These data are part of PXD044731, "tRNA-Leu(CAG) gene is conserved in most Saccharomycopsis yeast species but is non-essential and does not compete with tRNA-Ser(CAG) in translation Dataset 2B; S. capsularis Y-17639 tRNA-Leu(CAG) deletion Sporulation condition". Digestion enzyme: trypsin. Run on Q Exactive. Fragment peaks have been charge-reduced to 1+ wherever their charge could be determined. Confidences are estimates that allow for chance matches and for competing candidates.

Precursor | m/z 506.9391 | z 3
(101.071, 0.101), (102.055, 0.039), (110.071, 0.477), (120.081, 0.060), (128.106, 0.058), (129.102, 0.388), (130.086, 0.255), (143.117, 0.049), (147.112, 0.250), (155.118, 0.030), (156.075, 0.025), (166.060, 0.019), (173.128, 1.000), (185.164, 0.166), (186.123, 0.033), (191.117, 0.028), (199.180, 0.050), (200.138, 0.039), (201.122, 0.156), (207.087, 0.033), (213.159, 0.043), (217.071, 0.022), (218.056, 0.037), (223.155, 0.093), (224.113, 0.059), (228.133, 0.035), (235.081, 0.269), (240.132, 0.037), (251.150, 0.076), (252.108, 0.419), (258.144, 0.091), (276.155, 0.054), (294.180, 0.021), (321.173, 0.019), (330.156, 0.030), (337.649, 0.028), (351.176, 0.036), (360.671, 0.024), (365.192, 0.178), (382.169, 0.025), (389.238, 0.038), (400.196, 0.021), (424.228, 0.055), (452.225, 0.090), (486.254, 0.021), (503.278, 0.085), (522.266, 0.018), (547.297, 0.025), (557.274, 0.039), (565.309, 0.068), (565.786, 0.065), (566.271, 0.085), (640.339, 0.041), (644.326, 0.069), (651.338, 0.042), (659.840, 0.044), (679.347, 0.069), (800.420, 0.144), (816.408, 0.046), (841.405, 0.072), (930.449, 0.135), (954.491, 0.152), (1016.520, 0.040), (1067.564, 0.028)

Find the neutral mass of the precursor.
1517.795 Da, where the mass equals 3 times (m/z − 1.00728).

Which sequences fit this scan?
{"TVNHILSNHNIEK": "near certain, 99%"}

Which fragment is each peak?
102.055  immonium E
110.071  immonium H
129.102  y1-H2O
130.086  y1-NH3
147.112  y1
173.128  a2
200.138  internal NI-CO
201.122  b2
223.155  internal HI-CO
224.113  internal NH-CO
228.133  internal NI
251.150  internal HI
252.108  internal NH
258.144  y2-H2O
276.155  y2
351.176  internal VNH
365.192  internal NHI
389.238  y3
424.228  a4
452.225  b4
486.254  y4-NH3
503.278  y4
547.297  b5-H2O
557.274  b10-NH3++
565.309  b5
565.786  b10++
640.339  y5
651.338  y11-NH3++
659.840  y11++
841.405  y7
954.491  y8
1016.520  b9
1067.564  y9

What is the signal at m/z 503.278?
m/z 503.278 is assigned as y4, that is, the last 4 residues (NIEK), charge 1+.